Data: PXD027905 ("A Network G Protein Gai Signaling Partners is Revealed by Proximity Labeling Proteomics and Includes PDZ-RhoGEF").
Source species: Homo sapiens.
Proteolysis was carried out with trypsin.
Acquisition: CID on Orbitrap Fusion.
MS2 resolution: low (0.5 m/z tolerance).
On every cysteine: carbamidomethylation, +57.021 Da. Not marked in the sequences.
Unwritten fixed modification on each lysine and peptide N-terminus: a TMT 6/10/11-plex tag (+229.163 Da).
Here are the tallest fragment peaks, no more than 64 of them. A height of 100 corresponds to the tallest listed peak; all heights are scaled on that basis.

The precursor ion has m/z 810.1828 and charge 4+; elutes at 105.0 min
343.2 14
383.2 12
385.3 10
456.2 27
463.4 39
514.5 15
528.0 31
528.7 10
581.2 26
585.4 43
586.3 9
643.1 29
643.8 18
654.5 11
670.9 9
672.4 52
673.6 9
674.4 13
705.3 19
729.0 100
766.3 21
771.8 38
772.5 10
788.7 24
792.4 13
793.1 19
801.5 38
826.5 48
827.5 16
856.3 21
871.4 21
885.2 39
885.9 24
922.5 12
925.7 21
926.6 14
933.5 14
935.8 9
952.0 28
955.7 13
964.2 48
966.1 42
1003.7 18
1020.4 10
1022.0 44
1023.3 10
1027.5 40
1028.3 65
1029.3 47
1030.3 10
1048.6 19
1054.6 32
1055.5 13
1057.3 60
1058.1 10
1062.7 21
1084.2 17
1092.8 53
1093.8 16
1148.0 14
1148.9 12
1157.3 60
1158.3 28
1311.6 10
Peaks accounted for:
y3 +PLR	385.3
y14 3+	581.2
y15 2+ +E	935.8
y16 2+ +G	964.2
y18 2+ +GE	1057.3
y18 3+	705.3
y19 3+ +A	729.0
y20 3+ +E	771.8
y23 3+ +PGV	856.3
y24 3+ +S	885.2
y26 3+ +LE	966.1
b1 +L	343.2
b2 +L	456.2
b3 +E	585.4
b4 +S	672.4
b6 +PG	826.5
b16 2+	1028.3
b26 3+	1022.0
y9 2+ or b7 2+	463.4
y10 2+ or b8 2+	528.0
b7 or y9	925.7
y10 or b8	1054.6
y19 2+ or b17 2+	1092.8
y20 2+ or b18 2+	1157.3
b11 or b22-H2O 2+	1311.6
b3 13C	586.3
b4 13C	673.6
b6 13C	827.5
Matches: {"LLESPGVEAGEGEAEKEEAGAQGRPLR": "firm"}
Modifications: only the fixed ones
Mass error: -0.7 ppm
Bond coverage: 14 of 26
Protein: Phostensin (PPP1R18, Q6NYC8)
Location: 365-391